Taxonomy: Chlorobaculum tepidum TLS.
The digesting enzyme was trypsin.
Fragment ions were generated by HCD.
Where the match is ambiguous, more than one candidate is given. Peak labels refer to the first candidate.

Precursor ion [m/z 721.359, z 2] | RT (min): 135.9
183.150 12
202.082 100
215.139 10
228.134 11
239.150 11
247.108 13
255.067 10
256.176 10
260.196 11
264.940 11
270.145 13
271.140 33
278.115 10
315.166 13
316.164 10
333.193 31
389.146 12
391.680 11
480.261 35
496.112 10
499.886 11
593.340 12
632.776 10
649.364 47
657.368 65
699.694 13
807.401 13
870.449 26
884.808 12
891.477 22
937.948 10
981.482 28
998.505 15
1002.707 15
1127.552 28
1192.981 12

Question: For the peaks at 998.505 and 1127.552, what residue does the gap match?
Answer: The peaks are 129.047 apart, matching glutamate (E) with residue mass 129.043.

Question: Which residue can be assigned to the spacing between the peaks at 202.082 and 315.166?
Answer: Gap 113.084: leucine or isoleucine (L/I), residue mass 113.084.

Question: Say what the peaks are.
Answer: y2 (333.193); y3 (480.261); y4 (593.340); y6 (870.449); y7 (998.505); y8 (1127.552); b2 (202.082); b3 (315.166); y2-NH3 (316.164); y7-NH3 (981.482); int. NL (228.134); int. YN (278.115)

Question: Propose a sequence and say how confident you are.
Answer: SNLEQYNLFWK [near certain]

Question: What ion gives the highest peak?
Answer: mz=202.082; ion=b2; description=the first 2 residues (SN), charge 1+

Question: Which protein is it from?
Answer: Tetratricopeptide repeat protein (CT0071, Q8KG97), residues 19 to 29.